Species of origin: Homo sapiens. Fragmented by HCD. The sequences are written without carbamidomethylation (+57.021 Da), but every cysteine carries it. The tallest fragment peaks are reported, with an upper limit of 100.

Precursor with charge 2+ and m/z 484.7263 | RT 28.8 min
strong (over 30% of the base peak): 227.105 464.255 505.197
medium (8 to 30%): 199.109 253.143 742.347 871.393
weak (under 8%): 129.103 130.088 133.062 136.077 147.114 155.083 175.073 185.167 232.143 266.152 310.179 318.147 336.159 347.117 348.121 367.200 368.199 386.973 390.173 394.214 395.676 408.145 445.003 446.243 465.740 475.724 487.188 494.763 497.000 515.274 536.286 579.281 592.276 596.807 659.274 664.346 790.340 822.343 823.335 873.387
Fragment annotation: y1 147.114, y2 310.179, y3 367.200, y4 464.255, y5 579.281, y6 742.347, y7 871.393, b2 227.105, b3 390.173, b4 505.197, b6 659.274, b7 822.343, y1-H2O 129.103, y1-NH3 130.088, y4-H2O 446.243, b4-H2O 487.188, a2 199.109, parent-H2O^2+ 475.724, int. PG 155.083, int. PGY 318.147, int. EYD 408.145, imm Y 136.077
Leading candidate: PEYDPGYK
Est. probability: 0.99
Mods: none
Molecular formula: C45H61N9O15
Mass error: +9.6 ppm
Backbone bonds with an ion: 7 of 7
Species: Homo sapiens
Measured neutral mass: 967.438 Da